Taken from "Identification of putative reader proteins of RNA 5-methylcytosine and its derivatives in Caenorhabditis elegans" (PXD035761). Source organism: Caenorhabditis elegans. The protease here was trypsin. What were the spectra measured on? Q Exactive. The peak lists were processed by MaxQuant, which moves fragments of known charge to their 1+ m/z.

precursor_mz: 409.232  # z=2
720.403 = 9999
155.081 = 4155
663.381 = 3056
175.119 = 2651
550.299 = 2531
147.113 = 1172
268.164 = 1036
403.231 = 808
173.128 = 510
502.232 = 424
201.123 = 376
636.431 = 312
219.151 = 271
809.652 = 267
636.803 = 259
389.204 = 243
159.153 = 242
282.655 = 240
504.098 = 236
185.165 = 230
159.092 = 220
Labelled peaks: 155.081 [b2], 175.119 [y1], 268.164 [b3], 403.231 [y3], 550.299 [y4], 663.381 [y5], 720.403 [y6]
Possible peptides:
1) PGLFVER - likely, 75%
2) PGIEVFR - unlikely, 20%
More than one sequence is compatible with the scan.